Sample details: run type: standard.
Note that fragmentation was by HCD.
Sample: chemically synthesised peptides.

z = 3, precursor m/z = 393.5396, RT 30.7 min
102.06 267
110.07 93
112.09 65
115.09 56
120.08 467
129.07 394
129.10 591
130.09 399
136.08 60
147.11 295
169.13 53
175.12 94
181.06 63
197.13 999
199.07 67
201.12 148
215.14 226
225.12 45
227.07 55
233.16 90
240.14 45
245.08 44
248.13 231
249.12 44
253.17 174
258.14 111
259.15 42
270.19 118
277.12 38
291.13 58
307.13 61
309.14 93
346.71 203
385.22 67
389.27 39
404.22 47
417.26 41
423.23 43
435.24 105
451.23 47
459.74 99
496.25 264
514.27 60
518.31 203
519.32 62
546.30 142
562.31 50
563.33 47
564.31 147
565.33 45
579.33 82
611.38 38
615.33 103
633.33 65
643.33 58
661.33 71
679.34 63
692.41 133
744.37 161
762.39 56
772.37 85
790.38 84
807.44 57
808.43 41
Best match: EIEDLRFEK
Posterior probability: 0.99
Theoretical neutral mass: 1177.5979 Da | Explained intensity: 41% | Neutral mass: 1177.597 Da | Order not shown by the fragments: E1-E3, F7-E8
Peak identities: 102.06: a(1) | 112.09: imm. R-17 | 120.08: imm. F | 129.10: y(1)-18 | 130.09: y(1)-17 | 147.11: y(1) | 215.14: a(2) | 225.12: b(2)-18 | 258.14: y(2)-18 | 346.71: y(5)^2+ | 385.22: internal-DLR | 404.22: y(6)^2+ | 417.26: internal-LRF | 423.23: y(3) | 459.74: y(7)-18^2+ | 546.30: internal-LRFE | 562.31: y(4)-17 | 579.33: y(4) | 692.41: y(5) | 807.44: y(6)